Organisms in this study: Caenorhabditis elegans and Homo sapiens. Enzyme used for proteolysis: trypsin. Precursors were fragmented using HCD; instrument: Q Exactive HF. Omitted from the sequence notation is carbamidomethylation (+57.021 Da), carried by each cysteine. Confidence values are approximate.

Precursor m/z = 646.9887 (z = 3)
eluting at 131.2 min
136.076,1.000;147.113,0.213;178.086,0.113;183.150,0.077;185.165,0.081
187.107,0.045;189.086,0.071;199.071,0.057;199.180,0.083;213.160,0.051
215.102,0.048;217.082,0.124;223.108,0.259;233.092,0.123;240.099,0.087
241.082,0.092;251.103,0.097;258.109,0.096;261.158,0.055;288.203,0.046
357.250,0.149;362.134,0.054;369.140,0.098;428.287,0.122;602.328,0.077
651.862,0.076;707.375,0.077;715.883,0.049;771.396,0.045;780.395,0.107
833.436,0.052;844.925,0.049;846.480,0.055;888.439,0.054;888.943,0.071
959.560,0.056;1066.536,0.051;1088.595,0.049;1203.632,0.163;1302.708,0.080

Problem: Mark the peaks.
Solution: 147.113 is y1 +K; 357.250 is y3 +PI; 428.287 is y4 +A; 846.480 is y7 +FRD; 959.560 is y8 +L; 1088.595 is y9 +E; 1203.632 is y10 +D; 602.328 is y10²⁺; 1302.708 is y11 +V; 651.862 is y11²⁺; 715.883 is y12²⁺ +Q; 780.395 is y13²⁺ +E; 844.925 is y14²⁺ +E; 888.439 is y15²⁺ +S; 251.103 is b2 +YS; 707.375 is y12-NH3²⁺; 771.396 is y13-H2O²⁺; 233.092 is b2-H2O; 362.134 is b3-H2O; 223.108 is a2; 187.107 is int. VD-CO; 189.086 is int. SE-CO; 199.071 is int. SE-H2O; 215.102 is int. VD; 217.082 is int. SE; 240.099 is int. EQ-H2O; 258.109 is int. EQ; 261.158 is int. LF; 136.076 is immonium Y; 888.943 is y15²⁺ M+1

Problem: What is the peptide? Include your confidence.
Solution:
#1 YSEEQVDELFRDAPIK - near certain

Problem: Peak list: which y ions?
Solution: y1, y3, y4, y7, y8, y9, y10, y11, y12, y13, y14 and y15.

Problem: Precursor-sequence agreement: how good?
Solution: Error +3.7 ppm vs. calculated m/z 646.9863.